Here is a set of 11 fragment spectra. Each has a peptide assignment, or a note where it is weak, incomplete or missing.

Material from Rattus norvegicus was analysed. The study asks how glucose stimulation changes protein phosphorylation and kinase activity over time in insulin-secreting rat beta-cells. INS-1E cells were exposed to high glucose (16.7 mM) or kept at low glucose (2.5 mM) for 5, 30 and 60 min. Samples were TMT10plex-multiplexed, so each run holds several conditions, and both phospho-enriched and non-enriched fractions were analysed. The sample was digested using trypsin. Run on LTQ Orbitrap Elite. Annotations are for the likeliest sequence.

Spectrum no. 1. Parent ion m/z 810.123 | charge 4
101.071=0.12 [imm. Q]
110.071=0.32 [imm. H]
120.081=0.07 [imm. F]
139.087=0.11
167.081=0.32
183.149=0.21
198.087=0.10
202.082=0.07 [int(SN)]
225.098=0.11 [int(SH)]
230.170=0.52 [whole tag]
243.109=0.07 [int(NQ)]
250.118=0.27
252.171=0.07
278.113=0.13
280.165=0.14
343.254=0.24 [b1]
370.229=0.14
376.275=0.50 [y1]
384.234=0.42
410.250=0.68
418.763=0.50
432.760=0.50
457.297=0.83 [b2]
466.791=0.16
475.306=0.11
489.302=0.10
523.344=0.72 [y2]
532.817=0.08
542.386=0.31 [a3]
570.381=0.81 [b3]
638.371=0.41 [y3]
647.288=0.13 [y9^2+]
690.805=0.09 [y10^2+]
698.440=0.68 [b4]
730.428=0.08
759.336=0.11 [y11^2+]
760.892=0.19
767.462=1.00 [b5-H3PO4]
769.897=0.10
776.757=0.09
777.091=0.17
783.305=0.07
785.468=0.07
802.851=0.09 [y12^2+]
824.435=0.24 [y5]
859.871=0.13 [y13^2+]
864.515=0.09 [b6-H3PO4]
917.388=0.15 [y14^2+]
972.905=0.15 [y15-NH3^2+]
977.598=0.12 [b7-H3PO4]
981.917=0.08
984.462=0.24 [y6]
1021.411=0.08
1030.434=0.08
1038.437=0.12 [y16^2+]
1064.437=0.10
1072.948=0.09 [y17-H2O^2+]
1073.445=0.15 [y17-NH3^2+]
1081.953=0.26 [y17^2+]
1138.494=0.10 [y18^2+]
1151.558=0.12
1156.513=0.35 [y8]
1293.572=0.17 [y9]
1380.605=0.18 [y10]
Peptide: [TMT6plex]-LNIQS[Phospho]PLSNQDNSHSHGDC[Carbamidomethyl]GEDFK[TMT6plex] (prob. 99%)
Modified residues: a TMT 6/10/11-plex tag on the N-terminus, phosphorylation on S5, carbamidomethylation on C19 and a TMT 6/10/11-plex tag on K24

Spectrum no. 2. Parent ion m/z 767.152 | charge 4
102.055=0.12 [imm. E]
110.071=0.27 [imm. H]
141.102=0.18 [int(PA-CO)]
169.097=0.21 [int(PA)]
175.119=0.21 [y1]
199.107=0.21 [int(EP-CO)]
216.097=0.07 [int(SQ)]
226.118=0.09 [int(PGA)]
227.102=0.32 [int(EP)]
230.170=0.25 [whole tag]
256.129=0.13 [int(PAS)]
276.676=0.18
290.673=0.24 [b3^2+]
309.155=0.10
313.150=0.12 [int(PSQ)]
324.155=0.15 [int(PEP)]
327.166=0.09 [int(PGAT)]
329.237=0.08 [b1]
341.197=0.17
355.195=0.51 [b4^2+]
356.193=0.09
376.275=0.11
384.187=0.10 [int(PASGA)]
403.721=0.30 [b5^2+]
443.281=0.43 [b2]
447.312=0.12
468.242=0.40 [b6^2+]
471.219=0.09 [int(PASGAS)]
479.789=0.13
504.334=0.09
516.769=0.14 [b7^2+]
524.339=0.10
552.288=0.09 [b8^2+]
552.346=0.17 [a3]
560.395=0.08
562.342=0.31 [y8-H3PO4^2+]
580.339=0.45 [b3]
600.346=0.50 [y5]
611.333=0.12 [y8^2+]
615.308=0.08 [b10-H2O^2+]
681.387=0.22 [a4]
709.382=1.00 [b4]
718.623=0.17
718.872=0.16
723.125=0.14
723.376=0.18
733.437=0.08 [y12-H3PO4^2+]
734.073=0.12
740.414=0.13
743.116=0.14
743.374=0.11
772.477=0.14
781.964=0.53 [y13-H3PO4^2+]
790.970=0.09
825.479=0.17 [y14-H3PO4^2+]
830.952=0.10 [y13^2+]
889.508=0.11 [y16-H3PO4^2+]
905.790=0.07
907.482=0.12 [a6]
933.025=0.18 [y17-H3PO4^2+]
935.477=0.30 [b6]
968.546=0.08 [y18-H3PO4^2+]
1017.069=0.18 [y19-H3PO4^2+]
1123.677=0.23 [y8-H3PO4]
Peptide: [TMT6plex]-VNHEPEPASGASPGATIPK[TMT6plex]S[Phospho]PSQLR (prob. 99%)
Modified residues: a TMT 6/10/11-plex tag on the N-terminus, a TMT 6/10/11-plex tag on K19 and phosphorylation on S20

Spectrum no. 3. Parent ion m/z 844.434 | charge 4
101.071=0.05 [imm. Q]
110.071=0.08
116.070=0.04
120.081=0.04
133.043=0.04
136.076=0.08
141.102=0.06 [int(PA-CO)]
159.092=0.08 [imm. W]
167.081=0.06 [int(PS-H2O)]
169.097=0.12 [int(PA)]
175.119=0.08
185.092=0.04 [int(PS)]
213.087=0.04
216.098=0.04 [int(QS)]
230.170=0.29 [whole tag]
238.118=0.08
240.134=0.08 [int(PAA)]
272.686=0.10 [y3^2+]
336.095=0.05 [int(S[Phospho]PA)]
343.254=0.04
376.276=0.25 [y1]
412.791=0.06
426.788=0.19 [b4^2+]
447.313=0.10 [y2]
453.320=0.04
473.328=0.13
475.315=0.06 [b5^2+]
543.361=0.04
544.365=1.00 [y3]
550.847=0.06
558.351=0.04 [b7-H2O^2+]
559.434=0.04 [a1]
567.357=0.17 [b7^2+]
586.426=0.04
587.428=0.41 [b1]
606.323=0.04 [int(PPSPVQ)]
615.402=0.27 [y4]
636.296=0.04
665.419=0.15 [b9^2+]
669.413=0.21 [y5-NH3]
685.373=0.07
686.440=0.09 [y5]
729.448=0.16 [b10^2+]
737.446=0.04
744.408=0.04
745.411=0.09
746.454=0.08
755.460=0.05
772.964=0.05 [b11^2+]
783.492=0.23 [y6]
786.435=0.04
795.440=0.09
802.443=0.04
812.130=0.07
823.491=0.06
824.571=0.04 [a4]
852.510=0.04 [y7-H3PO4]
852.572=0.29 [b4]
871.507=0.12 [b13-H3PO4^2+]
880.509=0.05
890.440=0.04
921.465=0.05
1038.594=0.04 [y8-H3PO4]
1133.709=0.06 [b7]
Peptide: [TMT6plex]-K[TMT6plex]PPAPPSPVQSQS[Phospho]PSTNWS[Phospho]PAAPAK[TMT6plex] (prob. 65%); else [TMT6plex]-K[TMT6plex]PPAPPSPVQSQSPS[Phospho]TNWS[Phospho]PAAPAK[TMT6plex] (prob. 20%); else [TMT6plex]-K[TMT6plex]PPAPPSPVQSQSPST[Phospho]NWS[Phospho]PAAPAK[TMT6plex] (prob. 10%)
The site of the modification is ambiguous.

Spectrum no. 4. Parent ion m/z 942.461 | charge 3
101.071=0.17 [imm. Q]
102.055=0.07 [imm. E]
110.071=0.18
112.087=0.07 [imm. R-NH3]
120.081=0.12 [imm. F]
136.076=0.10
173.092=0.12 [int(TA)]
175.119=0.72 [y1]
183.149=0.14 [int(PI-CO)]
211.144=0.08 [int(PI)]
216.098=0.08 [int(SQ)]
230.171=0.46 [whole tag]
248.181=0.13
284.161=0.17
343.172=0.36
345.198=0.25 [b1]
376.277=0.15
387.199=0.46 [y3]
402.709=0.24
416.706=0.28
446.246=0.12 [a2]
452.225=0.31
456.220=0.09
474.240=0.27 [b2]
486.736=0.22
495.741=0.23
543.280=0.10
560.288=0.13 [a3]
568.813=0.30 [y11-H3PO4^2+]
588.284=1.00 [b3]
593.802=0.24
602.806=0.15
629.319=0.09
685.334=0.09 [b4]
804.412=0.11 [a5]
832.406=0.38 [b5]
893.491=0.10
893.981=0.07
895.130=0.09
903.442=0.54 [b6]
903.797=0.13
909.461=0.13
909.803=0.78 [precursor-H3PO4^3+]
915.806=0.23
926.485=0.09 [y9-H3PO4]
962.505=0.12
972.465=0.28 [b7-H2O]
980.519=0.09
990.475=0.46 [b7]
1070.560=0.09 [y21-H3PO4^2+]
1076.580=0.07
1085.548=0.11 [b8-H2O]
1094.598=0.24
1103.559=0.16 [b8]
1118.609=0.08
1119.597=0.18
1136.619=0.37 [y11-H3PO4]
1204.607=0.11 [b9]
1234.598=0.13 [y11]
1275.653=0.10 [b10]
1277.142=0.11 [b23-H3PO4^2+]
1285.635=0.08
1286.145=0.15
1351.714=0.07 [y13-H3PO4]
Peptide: [TMT6plex]-DENPFASLTATSQPIATAARS[Phospho]PDR (prob. 99%)
Modified residues: a TMT 6/10/11-plex tag on the N-terminus and phosphorylation on S21

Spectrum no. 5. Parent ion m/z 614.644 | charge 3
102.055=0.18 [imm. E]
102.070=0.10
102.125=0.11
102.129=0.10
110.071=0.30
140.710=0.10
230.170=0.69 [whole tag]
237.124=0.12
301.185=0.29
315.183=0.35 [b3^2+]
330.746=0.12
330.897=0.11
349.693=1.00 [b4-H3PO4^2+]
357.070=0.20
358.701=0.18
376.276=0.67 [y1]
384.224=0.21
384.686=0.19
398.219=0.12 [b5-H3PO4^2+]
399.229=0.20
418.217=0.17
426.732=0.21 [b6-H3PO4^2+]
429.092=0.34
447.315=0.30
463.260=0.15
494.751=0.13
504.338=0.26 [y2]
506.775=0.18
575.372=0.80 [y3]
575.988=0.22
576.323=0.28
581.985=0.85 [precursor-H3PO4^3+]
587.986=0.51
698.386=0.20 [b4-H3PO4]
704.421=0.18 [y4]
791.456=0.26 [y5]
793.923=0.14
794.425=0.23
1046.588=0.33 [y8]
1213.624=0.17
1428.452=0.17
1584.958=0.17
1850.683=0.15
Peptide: [TMT6plex]-RNES[Phospho]PGTSEAQK[TMT6plex] (prob. 99%)
Modified residues: a TMT 6/10/11-plex tag on the N-terminus, phosphorylation on S4 and a TMT 6/10/11-plex tag on K12

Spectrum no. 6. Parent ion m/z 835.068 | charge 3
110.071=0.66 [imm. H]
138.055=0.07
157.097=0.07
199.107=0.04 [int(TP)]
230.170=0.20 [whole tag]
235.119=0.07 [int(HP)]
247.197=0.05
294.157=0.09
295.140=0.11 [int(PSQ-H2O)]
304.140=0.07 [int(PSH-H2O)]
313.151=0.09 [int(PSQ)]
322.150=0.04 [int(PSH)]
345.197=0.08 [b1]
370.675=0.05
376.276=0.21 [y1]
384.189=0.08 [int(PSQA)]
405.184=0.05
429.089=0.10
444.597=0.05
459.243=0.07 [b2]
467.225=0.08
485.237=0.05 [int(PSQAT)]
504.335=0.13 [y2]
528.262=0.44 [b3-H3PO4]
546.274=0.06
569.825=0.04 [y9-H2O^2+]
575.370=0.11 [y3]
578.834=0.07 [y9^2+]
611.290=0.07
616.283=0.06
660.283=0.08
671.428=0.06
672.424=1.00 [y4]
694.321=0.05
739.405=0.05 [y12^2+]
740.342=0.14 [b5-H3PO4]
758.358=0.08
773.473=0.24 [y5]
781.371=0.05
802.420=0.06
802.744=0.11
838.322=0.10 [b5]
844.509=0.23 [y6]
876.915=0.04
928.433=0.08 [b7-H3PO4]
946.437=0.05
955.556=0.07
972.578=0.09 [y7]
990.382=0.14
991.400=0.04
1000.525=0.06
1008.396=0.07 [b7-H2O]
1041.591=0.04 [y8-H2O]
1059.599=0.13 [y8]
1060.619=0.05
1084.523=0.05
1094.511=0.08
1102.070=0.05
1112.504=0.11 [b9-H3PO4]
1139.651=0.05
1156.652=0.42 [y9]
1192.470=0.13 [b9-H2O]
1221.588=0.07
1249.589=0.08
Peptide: [TMT6plex]-DNS[Phospho]PDSTPSHPSQATPAQK[TMT6plex] (prob. 98%)
Modified residues: a TMT 6/10/11-plex tag on the N-terminus, phosphorylation on S3 and a TMT 6/10/11-plex tag on K19

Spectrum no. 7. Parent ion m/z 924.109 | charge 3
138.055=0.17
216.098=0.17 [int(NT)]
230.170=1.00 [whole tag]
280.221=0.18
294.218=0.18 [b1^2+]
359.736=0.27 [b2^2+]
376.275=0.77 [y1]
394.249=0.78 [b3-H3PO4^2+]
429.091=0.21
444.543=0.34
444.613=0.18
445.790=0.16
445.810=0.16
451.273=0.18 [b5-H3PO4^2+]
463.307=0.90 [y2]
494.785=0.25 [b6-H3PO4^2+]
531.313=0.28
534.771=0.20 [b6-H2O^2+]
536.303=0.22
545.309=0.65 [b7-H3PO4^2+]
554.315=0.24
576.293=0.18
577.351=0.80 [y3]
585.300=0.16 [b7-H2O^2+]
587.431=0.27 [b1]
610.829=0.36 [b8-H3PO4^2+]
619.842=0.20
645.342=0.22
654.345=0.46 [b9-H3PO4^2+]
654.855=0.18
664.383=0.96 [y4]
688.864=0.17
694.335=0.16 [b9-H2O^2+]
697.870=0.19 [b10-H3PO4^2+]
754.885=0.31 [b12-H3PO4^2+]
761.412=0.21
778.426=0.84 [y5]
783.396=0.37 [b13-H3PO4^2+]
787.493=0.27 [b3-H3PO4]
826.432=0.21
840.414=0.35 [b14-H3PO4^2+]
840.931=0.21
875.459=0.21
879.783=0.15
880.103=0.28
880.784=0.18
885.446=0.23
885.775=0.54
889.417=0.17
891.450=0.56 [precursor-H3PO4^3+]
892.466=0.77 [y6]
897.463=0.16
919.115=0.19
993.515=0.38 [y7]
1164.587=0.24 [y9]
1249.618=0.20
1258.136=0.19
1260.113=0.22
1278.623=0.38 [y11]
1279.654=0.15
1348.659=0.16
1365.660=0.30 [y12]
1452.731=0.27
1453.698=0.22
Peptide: [TMT6plex]-K[TMT6plex]MS[Phospho]GGSTMSSGGGNTNNSNSK[TMT6plex] (prob. 95%)
Modified residues: a TMT 6/10/11-plex tag on the N-terminus, a TMT 6/10/11-plex tag on K1, phosphorylation on S3 and a TMT 6/10/11-plex tag on K21

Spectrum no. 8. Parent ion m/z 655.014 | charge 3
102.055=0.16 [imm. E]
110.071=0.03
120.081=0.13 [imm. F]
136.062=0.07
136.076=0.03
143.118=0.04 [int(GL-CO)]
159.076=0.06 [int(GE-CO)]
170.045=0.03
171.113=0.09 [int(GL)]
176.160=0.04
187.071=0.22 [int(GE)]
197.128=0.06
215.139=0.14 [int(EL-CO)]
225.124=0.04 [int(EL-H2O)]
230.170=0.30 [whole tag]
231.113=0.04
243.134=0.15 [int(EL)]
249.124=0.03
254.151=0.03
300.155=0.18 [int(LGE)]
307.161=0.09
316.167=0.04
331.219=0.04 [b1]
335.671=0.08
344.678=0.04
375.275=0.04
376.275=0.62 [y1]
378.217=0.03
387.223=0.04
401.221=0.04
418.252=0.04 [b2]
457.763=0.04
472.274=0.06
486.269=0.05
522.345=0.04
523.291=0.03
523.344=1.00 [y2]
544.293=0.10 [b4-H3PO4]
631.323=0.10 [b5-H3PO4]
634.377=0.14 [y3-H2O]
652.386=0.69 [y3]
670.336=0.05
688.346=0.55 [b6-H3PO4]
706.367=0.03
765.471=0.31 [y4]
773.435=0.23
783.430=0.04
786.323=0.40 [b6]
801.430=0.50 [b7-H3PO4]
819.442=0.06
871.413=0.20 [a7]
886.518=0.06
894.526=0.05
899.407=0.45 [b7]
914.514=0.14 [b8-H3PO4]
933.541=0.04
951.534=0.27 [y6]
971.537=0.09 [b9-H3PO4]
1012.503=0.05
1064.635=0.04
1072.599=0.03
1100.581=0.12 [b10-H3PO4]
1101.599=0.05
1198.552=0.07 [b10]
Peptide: [TMT6plex]-TSGS[Phospho]SGLLGELEFK[TMT6plex] (prob. 70%); else [TMT6plex]-TSGSS[Phospho]GLLGELEFK[TMT6plex] (prob. 25%)
The site of the modification is ambiguous.

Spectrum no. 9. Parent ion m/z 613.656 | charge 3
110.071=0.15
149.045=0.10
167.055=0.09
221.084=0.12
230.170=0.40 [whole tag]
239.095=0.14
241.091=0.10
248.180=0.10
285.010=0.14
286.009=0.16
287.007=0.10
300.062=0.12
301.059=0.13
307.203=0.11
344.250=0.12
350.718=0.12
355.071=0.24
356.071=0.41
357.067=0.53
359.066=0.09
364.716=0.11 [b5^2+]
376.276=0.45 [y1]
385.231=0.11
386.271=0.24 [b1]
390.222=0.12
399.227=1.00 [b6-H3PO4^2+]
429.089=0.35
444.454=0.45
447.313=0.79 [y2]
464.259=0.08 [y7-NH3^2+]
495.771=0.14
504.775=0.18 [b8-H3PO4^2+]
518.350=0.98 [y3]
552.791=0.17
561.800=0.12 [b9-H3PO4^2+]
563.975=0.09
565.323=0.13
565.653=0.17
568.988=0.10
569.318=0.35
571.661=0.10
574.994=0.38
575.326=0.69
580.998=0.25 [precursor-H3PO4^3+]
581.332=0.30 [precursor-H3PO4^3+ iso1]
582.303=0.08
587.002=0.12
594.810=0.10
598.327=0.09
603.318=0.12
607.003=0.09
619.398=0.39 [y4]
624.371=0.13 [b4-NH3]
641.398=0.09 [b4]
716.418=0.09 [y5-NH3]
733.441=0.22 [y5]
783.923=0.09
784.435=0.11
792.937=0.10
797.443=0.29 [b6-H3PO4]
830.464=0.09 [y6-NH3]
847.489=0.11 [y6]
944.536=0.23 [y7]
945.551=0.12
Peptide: [TMT6plex]-RPSASS[Phospho]PNNTAAK[TMT6plex] (prob. 95%)
Modified residues: a TMT 6/10/11-plex tag on the N-terminus, phosphorylation on S6 and a TMT 6/10/11-plex tag on K13

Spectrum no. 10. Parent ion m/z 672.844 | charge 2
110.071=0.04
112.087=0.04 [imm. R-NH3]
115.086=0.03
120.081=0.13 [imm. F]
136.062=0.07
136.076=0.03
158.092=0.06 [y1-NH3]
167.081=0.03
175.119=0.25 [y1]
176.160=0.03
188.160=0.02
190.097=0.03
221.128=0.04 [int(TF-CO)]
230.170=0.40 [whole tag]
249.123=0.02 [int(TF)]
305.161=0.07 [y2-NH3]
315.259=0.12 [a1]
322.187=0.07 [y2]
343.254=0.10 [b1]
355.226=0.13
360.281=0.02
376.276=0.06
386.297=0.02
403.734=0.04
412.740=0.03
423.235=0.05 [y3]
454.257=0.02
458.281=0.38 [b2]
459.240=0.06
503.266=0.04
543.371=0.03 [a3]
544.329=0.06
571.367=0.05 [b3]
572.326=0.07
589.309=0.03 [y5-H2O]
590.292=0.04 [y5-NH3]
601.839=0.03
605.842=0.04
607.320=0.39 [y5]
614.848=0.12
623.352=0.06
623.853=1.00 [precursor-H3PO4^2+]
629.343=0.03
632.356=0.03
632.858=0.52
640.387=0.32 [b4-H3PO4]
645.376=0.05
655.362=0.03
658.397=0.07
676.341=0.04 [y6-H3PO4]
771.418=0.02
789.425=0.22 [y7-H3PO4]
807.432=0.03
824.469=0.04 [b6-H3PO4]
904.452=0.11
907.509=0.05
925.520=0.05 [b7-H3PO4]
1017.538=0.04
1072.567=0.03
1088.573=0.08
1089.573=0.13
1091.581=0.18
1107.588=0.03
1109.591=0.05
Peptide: [TMT6plex]-IDIS[Phospho]PSTFR (prob. 99%)
Modified residues: a TMT 6/10/11-plex tag on the N-terminus and phosphorylation on S4

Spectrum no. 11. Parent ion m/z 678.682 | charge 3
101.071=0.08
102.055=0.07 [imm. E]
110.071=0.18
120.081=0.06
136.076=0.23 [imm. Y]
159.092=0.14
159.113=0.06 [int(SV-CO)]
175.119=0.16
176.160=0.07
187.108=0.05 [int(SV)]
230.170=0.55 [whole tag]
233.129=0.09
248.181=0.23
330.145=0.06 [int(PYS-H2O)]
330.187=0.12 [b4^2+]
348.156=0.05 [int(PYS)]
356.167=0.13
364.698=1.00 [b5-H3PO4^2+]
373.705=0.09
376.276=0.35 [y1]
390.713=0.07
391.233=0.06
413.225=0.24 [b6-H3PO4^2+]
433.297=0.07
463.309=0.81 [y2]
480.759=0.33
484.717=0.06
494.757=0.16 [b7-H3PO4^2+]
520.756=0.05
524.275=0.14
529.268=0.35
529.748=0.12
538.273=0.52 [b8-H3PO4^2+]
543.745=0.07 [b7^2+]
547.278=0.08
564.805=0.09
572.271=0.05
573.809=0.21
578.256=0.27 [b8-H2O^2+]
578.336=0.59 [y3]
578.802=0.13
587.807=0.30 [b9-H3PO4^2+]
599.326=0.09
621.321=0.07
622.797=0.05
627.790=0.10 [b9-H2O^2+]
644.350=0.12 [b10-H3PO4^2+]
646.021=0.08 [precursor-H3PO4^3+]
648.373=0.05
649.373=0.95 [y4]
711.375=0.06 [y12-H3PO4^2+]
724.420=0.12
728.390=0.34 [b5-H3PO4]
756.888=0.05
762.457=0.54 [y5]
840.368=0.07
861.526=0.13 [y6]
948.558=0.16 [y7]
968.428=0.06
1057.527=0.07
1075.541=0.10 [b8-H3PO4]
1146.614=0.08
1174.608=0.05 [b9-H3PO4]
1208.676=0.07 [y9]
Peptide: [TMT6plex]-RESGS[Phospho]PYSVLADSK[TMT6plex] (prob. 99%)
Modified residues: a TMT 6/10/11-plex tag on the N-terminus, phosphorylation on S5 and a TMT 6/10/11-plex tag on K14